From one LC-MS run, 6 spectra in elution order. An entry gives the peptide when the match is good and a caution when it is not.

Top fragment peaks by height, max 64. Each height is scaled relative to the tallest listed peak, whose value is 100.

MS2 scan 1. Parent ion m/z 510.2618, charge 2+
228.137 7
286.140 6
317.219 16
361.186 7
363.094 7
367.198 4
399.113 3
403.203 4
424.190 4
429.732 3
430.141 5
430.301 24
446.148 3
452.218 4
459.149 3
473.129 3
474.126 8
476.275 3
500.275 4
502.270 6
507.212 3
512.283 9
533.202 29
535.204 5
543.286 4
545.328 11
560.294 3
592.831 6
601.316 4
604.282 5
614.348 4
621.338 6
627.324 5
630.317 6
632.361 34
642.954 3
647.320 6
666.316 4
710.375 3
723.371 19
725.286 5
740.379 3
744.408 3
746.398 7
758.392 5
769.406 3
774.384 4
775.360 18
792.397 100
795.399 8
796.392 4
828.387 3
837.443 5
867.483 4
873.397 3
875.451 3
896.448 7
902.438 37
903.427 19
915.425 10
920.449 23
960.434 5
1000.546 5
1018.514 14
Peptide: VQC(+57.02)SDLGLK (confidence 0.99)
Chemical formula: C42H74N12O15S
Mass error: -2.6 ppm
Explained intensity: 53%
Termini: one end was not made by the enzyme
Order not fixed by the main ion series: G7-K9
Annotation:
228.137 7 b2
286.140 6 int DLG
317.219 16 y3
361.186 7 ?
363.094 7 int C(+57.02)SD
367.198 4 ?
399.113 3 ?
403.203 4 ?
424.190 4 ?
429.732 3 ?
430.141 5 ?
430.301 24 y4
446.148 3 ?
452.218 4 y8-17(2+)
459.149 3 ?
473.129 3 ?
474.126 8 ?
476.275 3 ?
500.275 4 ?
502.270 6 ?
507.212 3 ?
512.283 9 ?
533.202 29 ?
535.204 5 ?
543.286 4 ?
545.328 11 y5
560.294 3 ?
592.831 6 ?
601.316 4 ?
604.282 5 ?
614.348 4 y6-18
621.338 6 ?
627.324 5 ?
630.317 6 ?
632.361 34 y6
642.954 3 ?
647.320 6 ?
666.316 4 ?
710.375 3 ?
723.371 19 ?
725.286 5 ?
740.379 3 ?
744.408 3 ?
746.398 7 ?
758.392 5 ?
769.406 3 ?
774.384 4 y7-18
775.360 18 y7-17
792.397 100 y7
795.399 8 ?
796.392 4 ?
828.387 3 ?
837.443 5 ?
867.483 4 ?
873.397 3 ?
875.451 3 ?
896.448 7 ?
902.438 37 y8-18
903.427 19 y8-17
915.425 10 ?
920.449 23 y8
960.434 5 ?
1000.546 5 ?
1018.514 14 ?

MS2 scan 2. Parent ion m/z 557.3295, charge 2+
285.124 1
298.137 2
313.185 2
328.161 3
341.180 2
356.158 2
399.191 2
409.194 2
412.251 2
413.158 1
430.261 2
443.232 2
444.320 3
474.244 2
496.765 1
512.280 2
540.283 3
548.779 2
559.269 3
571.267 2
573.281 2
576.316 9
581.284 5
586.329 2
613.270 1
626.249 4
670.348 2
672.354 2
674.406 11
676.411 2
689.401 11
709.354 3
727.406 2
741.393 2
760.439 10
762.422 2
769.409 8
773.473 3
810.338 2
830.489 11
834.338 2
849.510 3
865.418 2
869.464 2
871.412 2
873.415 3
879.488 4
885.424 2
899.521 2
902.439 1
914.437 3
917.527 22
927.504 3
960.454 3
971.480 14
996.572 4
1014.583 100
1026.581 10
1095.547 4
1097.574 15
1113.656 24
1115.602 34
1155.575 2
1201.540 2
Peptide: VPSGVTEVVVK (confidence 0.99)
Chemical formula: C50H88N12O16
Mass error: +0.3 ppm
Explained intensity: 43%
Termini: one end was not made by the enzyme
Order not fixed by the main ion series: T6-E7, V9-K11
Annotation:
285.124 1 ?
298.137 2 ?
313.185 2 a4
328.161 3 ?
341.180 2 b4
356.158 2 ?
399.191 2 ?
409.194 2 ?
412.251 2 ?
413.158 1 ?
430.261 2 ?
443.232 2 ?
444.320 3 y4
474.244 2 ?
496.765 1 ?
512.280 2 ?
540.283 3 ?
548.779 2 ?
559.269 3 ?
571.267 2 int PSGVTE
573.281 2 ?
576.316 9 ?
581.284 5 ?
586.329 2 ?
613.270 1 ?
626.249 4 ?
670.348 2 b7
672.354 2 ?
674.406 11 y6
676.411 2 ?
689.401 11 ?
709.354 3 ?
727.406 2 ?
741.393 2 ?
760.439 10 ?
762.422 2 ?
769.409 8 b8
773.473 3 y7
810.338 2 ?
830.489 11 y8
834.338 2 ?
849.510 3 ?
865.418 2 ?
869.464 2 ?
871.412 2 ?
873.415 3 ?
879.488 4 ?
885.424 2 ?
899.521 2 y9-18
902.439 1 ?
914.437 3 ?
917.527 22 y9
927.504 3 ?
960.454 3 ?
971.480 14 ?
996.572 4 y10-18
1014.583 100 y10
1026.581 10 ?
1095.547 4 ?
1097.574 15 ?
1113.656 24 ?
1115.602 34 ?
1155.575 2 ?
1201.540 2 ?

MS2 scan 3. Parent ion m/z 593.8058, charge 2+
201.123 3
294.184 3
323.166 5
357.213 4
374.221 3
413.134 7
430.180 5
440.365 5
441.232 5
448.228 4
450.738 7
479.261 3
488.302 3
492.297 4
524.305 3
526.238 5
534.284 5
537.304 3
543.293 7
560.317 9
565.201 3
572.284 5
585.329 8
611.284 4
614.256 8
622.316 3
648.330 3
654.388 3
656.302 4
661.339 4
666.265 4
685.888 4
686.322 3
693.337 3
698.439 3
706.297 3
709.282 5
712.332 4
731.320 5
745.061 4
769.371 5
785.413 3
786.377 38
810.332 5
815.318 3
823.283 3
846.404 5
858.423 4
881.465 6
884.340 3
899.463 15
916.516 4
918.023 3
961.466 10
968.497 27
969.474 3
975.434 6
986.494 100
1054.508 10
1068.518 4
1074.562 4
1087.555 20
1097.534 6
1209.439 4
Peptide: VTSIQDWVQ(-17.03)K (confidence 0.45) / VTSIQ(-17.03)DWVQK (confidence 0.25) / something unlisted (confidence 0.30)
Annotation, assuming the first:
201.123 3 b2
294.184 3 ?
323.166 5 ?
357.213 4 y3
374.221 3 ?
413.134 7 ?
430.180 5 ?
440.365 5 ?
441.232 5 y7-18(2+)
448.228 4 ?
450.738 7 ?
479.261 3 ?
488.302 3 ?
492.297 4 ?
524.305 3 ?
526.238 5 ?
534.284 5 ?
537.304 3 ?
543.293 7 y4
560.317 9 ?
565.201 3 ?
572.284 5 ?
585.329 8 ?
611.284 4 ?
614.256 8 ?
622.316 3 ?
648.330 3 ?
654.388 3 ?
656.302 4 ?
661.339 4 ?
666.265 4 ?
685.888 4 ?
686.322 3 ?
693.337 3 ?
698.439 3 ?
706.297 3 ?
709.282 5 ?
712.332 4 ?
731.320 5 ?
745.061 4 ?
769.371 5 ?
785.413 3 ?
786.377 38 y6
810.332 5 ?
815.318 3 ?
823.283 3 ?
846.404 5 ?
858.423 4 ?
881.465 6 ?
884.340 3 ?
899.463 15 y7
916.516 4 ?
918.023 3 ?
961.466 10 ?
968.497 27 ?
969.474 3 y8-17
975.434 6 ?
986.494 100 y8
1054.508 10 ?
1068.518 4 ?
1074.562 4 ?
1087.555 20 ?
1097.534 6 ?
1209.439 4 ?

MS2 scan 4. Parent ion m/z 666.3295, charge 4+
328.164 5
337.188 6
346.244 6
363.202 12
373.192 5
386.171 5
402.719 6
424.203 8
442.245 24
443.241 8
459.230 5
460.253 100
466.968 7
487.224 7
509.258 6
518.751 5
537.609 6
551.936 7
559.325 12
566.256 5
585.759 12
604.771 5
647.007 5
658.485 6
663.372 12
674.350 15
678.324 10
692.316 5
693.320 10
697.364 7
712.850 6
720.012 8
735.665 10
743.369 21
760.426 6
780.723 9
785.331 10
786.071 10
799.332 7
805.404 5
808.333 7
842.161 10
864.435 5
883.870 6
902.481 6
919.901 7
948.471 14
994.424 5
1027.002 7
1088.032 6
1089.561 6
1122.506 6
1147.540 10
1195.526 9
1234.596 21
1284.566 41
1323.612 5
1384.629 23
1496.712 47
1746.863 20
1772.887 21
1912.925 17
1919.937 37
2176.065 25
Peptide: YVSHFETEGPHVLLYFDS(-18.01)VPTSR (confidence 0.20) / YVSHFETEGPHVLLYFD(-18.01)SVPTSR (confidence 0.20) / something unlisted (confidence 0.60)
Annotation, assuming the first:
328.164 5 ?
337.188 6 ?
346.244 6 ?
363.202 12 y3
373.192 5 ?
386.171 5 ?
402.719 6 ?
424.203 8 ?
442.245 24 y4-18
443.241 8 ?
459.230 5 ?
460.253 100 y4
466.968 7 ?
487.224 7 b4
509.258 6 ?
518.751 5 ?
537.609 6 ?
551.936 7 ?
559.325 12 y5
566.256 5 ?
585.759 12 ?
604.771 5 ?
647.007 5 ?
658.485 6 ?
663.372 12 ?
674.350 15 ?
678.324 10 ?
692.316 5 b12(2+)
693.320 10 ?
697.364 7 ?
712.850 6 ?
720.012 8 ?
735.665 10 ?
743.369 21 y7
760.426 6 ?
780.723 9 ?
785.331 10 ?
786.071 10 ?
799.332 7 ?
805.404 5 b14(2+)
808.333 7 ?
842.161 10 ?
864.435 5 ?
883.870 6 ?
902.481 6 ?
919.901 7 ?
948.471 14 ?
994.424 5 ?
1027.002 7 ?
1088.032 6 ?
1089.561 6 ?
1122.506 6 ?
1147.540 10 ?
1195.526 9 ?
1234.596 21 ?
1284.566 41 b11
1323.612 5 ?
1384.629 23 ?
1496.712 47 b13
1746.863 20 ?
1772.887 21 b15
1912.925 17 ?
1919.937 37 b16
2176.065 25 y19

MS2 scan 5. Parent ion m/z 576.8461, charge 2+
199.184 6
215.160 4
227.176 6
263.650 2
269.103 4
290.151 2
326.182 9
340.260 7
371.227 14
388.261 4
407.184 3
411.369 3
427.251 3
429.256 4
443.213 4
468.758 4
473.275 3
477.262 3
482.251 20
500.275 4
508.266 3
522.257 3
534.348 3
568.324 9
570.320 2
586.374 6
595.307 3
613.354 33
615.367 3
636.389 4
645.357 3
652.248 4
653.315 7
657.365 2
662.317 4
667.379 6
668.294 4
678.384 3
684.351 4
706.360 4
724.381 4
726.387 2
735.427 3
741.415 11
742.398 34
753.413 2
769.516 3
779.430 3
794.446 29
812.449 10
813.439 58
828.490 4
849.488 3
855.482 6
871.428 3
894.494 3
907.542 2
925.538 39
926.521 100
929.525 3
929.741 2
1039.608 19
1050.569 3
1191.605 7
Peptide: no peptide assigned

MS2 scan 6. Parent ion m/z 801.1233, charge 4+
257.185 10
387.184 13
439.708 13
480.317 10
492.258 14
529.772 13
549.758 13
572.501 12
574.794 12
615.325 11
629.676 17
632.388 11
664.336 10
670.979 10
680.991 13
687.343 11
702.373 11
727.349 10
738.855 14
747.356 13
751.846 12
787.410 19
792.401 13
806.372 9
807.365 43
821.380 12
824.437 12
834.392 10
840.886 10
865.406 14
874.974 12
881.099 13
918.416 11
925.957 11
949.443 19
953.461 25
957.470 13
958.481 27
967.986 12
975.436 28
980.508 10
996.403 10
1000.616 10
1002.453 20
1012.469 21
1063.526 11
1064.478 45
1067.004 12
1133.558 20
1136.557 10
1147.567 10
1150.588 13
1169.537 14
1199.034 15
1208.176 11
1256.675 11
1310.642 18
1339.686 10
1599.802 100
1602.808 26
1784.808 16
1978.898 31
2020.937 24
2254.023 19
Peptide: DGWHSWPIAHQWPQGPSAVDAAFSWE(-18.01)EK (confidence 0.10) / DGWHSWPIAHQWPQGPSAVDAAFSWEE(-18.01)K (confidence 0.10) / DGWHSWPIAHQWPQGPSAVDAAFS(-18.01)WEEK (confidence 0.05) / something unlisted (confidence 0.75)
Annotation, assuming the first:
257.185 10 ?
387.184 13 y3
439.708 13 y7(2+)
480.317 10 ?
492.258 14 ?
529.772 13 ?
549.758 13 ?
572.501 12 ?
574.794 12 ?
615.325 11 ?
629.676 17 ?
632.388 11 ?
664.336 10 ?
670.979 10 ?
680.991 13 ?
687.343 11 ?
702.373 11 ?
727.349 10 ?
738.855 14 ?
747.356 13 ?
751.846 12 ?
787.410 19 ?
792.401 13 ?
806.372 9 ?
807.365 43 y6
821.380 12 ?
824.437 12 ?
834.392 10 ?
840.886 10 ?
865.406 14 ?
874.974 12 ?
881.099 13 ?
918.416 11 ?
925.957 11 ?
949.443 19 y8
953.461 25 ?
957.470 13 ?
958.481 27 ?
967.986 12 ?
975.436 28 b17-18(2+)
980.508 10 ?
996.403 10 ?
1000.616 10 ?
1002.453 20 ?
1012.469 21 ?
1063.526 11 ?
1064.478 45 y9
1067.004 12 ?
1133.558 20 ?
1136.557 10 ?
1147.567 10 ?
1150.588 13 ?
1169.537 14 b10-18
1199.034 15 ?
1208.176 11 ?
1256.675 11 ?
1310.642 18 ?
1339.686 10 ?
1599.802 100 ?
1602.808 26 ?
1784.808 16 ?
1978.898 31 ?
2020.937 24 b18-18
2254.023 19 ?

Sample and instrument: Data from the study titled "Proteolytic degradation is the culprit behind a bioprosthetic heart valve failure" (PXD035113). Sample organism: Homo sapiens. Proteolysis: trypsin. Instrument of acquisition: maXis.